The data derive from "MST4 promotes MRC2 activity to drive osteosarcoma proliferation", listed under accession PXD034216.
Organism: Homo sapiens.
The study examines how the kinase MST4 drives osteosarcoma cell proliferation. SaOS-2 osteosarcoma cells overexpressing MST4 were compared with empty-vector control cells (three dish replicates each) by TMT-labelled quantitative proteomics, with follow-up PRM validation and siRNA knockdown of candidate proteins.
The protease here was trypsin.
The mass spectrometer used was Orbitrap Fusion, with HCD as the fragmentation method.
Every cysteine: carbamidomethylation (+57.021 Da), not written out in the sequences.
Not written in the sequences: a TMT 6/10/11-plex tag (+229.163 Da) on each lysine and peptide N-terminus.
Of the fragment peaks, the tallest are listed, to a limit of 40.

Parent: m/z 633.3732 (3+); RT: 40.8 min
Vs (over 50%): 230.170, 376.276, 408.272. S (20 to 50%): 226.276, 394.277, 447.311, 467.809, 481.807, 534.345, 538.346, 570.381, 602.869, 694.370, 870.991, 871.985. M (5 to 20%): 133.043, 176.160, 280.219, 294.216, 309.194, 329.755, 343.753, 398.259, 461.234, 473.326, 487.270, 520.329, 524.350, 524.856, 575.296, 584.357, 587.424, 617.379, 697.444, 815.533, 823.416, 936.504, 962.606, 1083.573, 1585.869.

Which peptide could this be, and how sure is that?
KVEFLECSAK
Confidence in the match: 99%
Alternatives: n/a

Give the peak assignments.
ion	m/z
y1	376.276
y2	447.311
y3	534.345
y4	694.370
y5	823.416
y6	936.504
y7	1083.573
b1	587.424
b1^2	294.216
b2^2	343.753
b3	815.533
b3^2	408.272
b4	962.606
b4^2	481.807
b5^2	538.346
b6^2	602.869
imm. C(cam)	133.043
tag ion	230.170

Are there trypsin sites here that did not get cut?
1: after K1.

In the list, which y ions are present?
y1, y2, y3, y4, y5, y6 and y7.

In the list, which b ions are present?
b1, b2, b3, b4, b5 and b6.

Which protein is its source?
Signal recognition particle receptor subunit beta (SRPRB, Q9Y5M8), residues 240 to 249.